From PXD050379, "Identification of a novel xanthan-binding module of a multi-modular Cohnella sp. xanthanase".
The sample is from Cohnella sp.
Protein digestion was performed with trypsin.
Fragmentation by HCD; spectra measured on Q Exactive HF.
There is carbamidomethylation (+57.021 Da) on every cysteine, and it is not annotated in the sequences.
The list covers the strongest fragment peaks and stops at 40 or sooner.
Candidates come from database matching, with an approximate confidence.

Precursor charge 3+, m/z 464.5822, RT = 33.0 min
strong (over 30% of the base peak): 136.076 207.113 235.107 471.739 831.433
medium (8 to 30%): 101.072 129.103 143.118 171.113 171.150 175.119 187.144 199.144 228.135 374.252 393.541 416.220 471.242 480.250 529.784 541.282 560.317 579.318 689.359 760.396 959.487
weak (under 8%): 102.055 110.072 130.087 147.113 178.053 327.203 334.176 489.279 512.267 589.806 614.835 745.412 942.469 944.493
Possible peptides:
1. YAVVQAAEADKAR: 0.99
Chemical formula: C60H98N18O20
Monoisotopic mass: 1390.7205 Da
Error: +3.1 ppm
Matched intensity: 82%
Backbone bonds with an ion: 11 of 12
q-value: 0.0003
Protein: Flotillin family protein (KB449_15910, A0ABT6TI35)
Position in protein: 329-341
Residues the ladder does not order: K11-A12
Labelled peaks: {"y1": 175.119, "y3": 374.252, "y4": 489.279, "y5": 560.317, "y6": 689.359, "y7": 760.396, "y8": 831.433, "y8(2+)": 416.220, "y9": 959.487, "y9(2+)": 480.250, "y10(2+)": 529.784, "y11(2+)": 579.318, "y12(2+)": 614.835, "b2": 235.107, "b3": 334.176, "y9-17": 942.469, "y9-18(2+)": 471.242, "y9-17(2+)": 471.739, "a2": 207.113, "int. AV-28": 143.118, "int. AV": 171.113, "int. VV-28": 171.150, "int. VV": 199.144, "int. VQ": 228.135, "int. VVQ": 327.203, "imm. Q": 101.072, "imm. E": 102.055, "imm. Y": 136.076}